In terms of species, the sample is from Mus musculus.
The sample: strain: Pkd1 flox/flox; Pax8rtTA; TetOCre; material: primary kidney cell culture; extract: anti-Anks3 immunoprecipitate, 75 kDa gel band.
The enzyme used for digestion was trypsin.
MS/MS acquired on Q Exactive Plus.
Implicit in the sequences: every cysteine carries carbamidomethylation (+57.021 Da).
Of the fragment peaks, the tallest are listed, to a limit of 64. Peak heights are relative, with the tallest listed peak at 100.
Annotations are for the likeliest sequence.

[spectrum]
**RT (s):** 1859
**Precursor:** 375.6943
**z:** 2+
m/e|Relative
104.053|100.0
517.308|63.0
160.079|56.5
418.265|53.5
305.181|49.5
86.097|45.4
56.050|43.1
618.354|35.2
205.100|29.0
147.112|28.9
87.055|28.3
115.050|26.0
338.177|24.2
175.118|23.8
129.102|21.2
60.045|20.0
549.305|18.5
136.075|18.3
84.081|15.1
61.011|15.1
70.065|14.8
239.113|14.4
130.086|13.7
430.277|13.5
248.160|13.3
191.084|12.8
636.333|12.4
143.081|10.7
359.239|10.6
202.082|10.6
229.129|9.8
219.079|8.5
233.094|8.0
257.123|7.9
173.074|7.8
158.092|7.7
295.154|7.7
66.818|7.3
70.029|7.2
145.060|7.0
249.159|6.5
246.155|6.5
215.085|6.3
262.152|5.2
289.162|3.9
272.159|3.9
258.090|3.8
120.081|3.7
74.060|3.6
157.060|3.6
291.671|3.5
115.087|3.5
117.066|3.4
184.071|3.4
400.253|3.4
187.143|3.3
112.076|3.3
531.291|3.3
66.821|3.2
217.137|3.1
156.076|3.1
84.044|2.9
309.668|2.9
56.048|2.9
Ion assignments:
- y1, 147.112
- y2, 248.160
- y3, 305.181
- y4, 418.265
- y5, 549.305
- y6, 636.333
- b2, 115.050
- b3, 202.082
- y1-H2O, 129.102
- y1-NH3, 130.086
- y4-H2O, 400.253
- y5-H2O, 531.291
- y6-H2O²⁺, 309.668
- y7-H2O²⁺, 338.177
- b3-H2O, 184.071
- a2, 87.055
- int. GS-CO, 117.066
- int. GS, 145.060
- int. SM-CO, 191.084
- int. SM, 219.079
- int. LGT, 272.159
- S immonium, 60.045
- T immonium, 74.060
- K-NH3 immonium, 84.081
- L/I immonium, 86.097
- M immonium, 104.053
Possible peptides:
1. GGSMLGTK - very high
Chemical formula: C30H55N9O11S | Cleavages seen: 6 of 7 | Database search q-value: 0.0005 | Protein: ATP-dependent 6-phosphofructokinase, liver type (Pfkl, P12382) | Residues: 462-469 | Protein's organism: Mus musculus | Residues whose order the peaks leave open: none